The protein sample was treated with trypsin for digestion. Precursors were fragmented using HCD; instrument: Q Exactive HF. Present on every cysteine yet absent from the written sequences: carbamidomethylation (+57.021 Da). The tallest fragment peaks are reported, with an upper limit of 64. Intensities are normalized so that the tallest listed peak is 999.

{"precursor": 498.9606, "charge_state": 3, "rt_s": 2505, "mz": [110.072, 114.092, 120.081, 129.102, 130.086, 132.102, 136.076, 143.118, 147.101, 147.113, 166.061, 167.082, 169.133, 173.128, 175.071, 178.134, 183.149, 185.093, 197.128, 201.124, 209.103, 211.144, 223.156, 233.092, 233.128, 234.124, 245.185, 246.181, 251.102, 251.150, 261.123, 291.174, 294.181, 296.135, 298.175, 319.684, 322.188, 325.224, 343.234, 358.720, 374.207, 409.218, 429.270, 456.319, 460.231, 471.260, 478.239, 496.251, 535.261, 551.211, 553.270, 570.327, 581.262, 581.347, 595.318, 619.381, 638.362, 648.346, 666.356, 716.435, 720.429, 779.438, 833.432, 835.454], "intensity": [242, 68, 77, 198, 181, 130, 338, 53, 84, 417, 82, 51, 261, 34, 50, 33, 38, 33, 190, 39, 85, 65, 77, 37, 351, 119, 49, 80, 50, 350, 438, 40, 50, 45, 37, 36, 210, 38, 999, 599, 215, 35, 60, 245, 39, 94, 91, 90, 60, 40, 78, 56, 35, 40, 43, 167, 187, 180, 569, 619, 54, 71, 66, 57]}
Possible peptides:
1. LHASSLGLPYLPVK (confidence 90%)
2. LHASSGLLPYLPVK (confidence 5%)
Chemical formula: C71H115N17O18; Mass error: -0.4 ppm; Matched intensity: 83%; Bonds covered: 11 of 13; Order not fixed by the main ion series: L1-H2, L6-G7
Identified fragments (best match): 147.113 is y1, 246.181 is y2, 343.234 is y3, 456.319 is y4, 619.381 is y5, 716.435 is y6, 358.720 is y6++, 251.150 is b2, 322.188 is b3, 409.218 is b4, 496.251 is b5, 666.356 is b7, 779.438 is b8, 129.102 is y1-H2O, 130.086 is y1-NH3, 325.224 is y3-H2O, 478.239 is b5-H2O, 648.346 is b7-H2O, 223.156 is a2, 638.362 is a7, 169.133 is internal PV-CO, 173.128 is internal SL-CO, 175.071 is internal SS, 183.149 is internal LP-CO, 197.128 is internal PV, 201.124 is internal SL, 209.103 is internal HA, 211.144 is internal LP, 233.128 is internal PY-CO, 261.123 is internal PY, 296.135 is internal HAS, 374.207 is internal LPY, 471.260 is internal PYLP, 570.327 is internal PYLPV, 110.072 is Imm-H, 136.076 is Imm-Y